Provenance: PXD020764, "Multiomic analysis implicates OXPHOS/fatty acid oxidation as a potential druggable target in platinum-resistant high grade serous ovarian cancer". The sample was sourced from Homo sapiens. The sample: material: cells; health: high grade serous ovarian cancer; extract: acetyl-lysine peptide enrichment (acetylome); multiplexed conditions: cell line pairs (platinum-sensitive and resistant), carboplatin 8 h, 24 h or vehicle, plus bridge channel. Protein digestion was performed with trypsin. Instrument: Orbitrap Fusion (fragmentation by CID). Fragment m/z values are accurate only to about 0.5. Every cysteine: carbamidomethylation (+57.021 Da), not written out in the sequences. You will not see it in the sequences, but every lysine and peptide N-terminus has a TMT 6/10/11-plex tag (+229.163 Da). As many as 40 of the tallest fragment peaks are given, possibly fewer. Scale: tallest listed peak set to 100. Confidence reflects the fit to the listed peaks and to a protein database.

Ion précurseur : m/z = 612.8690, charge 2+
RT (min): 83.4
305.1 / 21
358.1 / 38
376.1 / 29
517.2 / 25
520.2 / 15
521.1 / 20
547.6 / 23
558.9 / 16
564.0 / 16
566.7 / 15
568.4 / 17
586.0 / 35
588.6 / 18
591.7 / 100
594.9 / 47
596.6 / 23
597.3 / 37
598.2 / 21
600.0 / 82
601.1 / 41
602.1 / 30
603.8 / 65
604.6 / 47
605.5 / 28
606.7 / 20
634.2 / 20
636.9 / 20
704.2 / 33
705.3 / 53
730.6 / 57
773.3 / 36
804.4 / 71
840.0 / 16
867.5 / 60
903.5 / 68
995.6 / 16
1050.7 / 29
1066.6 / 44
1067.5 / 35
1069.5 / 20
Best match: QYLAVVFR
How sure: almost certain, 99%
Competing matches: nothing close
Modified residues: only the fixed ones
Explained intensity: 35%
Bonds covered: 7 of 7
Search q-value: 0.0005
Protein match: WD repeat-containing protein 11 (WDR11, Q9BZH6)
Protein positions: 581-588
Taxon: Homo sapiens
Precursor neutral mass: 1223.723 Da
Order not fixed by the main ion series: none
Interpreted peaks: 804.4 b5 | 903.5 b6 | 603.8 p-H2O^2 | 867.5 y7 | 705.3 b4 | 358.1 b1 | 704.2 y6 | 1050.7 b7 | 305.1 y2-NH3 | 521.1 b2 | 634.2 b3 | 520.2 y4